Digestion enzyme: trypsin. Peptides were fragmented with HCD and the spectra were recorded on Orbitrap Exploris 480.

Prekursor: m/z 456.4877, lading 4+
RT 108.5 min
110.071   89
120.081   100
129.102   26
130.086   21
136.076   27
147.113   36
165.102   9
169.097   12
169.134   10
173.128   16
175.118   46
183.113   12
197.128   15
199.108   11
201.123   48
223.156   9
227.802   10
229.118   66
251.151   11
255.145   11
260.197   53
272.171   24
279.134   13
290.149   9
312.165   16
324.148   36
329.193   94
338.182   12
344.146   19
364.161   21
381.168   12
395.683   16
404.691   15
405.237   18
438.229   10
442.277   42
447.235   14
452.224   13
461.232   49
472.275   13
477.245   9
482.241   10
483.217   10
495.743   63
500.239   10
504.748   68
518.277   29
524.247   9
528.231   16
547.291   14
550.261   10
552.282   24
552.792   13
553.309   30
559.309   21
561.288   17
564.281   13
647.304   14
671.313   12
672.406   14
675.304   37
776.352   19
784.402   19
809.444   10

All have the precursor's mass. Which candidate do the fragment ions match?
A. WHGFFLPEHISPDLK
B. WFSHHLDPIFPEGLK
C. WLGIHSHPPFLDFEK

WHGFFLPEHISPDLK, labeled A.

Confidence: 99%
Fragment assignments: 120.081 (F immonium) | 110.071 (H immonium) | 260.197 (y2) | 461.232 (y8-NH3++) | 675.304 (b5) | 147.113 (y1) | 324.148 (b2) | 518.277 (y9++) | 129.102 (y1-H2O) | 559.309 (y5) | 130.086 (y1-NH3) | 364.161 (PEH internal) | 405.237 (y7++) | 528.231 (b4) | 647.304 (a5) | 672.406 (y6) | 452.224 (precursor-NH3++++) | 564.281 (PEHIS internal) | 472.275 (y4) | 381.168 (b3) | 338.182 (HIS internal) | 500.239 (a4) | 809.444 (y7) | 477.245 (LPEH internal)